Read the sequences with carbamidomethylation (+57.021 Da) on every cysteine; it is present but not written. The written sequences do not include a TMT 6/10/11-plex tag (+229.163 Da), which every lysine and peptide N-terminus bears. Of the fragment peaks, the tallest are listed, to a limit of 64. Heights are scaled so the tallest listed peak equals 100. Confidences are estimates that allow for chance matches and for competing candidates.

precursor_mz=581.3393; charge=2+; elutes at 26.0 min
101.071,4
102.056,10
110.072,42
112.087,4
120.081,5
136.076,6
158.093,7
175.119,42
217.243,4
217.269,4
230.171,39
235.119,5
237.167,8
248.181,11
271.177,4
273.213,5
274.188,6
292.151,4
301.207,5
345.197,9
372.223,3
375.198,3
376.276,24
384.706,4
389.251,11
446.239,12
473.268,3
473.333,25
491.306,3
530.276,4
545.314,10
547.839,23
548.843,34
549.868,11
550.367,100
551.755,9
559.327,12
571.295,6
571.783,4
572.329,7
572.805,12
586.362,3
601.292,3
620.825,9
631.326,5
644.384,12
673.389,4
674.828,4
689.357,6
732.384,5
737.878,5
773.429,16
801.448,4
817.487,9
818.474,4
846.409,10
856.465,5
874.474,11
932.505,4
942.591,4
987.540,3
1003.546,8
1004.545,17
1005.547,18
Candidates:
  DTVVETIR, probability 99%
Modifications: only the fixed ones; Chemical formula: C47[13C]4H89N12[15N]O17; Backbone bonds with an ion: 7 of 7; Precursor neutral mass: 1160.664 Da
Peak identities:
y(1)	175.119
intact tag	230.171
b(5)	773.429
b(4)	644.384
b(2)	446.239
b(6)	874.474
y(3)	389.251
b(3)	545.314
imm E	102.056
b(1)	345.197
y(7)	817.487
prec-H2O^2+	572.329
y(1)-NH3	158.093
b(6)-H2O	856.465
y(2)-NH3	271.177
imm R-NH3	112.087
y(3)-NH3	372.223

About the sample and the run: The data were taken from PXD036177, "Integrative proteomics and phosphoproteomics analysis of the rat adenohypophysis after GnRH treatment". The sample was taken from Rattus norvegicus. Sample details: material: adenohypophysis; multiplexed conditions: negative control and GnRH (gonadorelin) treated. For digestion, trypsin was used. Acquired on Q Exactive HF with HCD.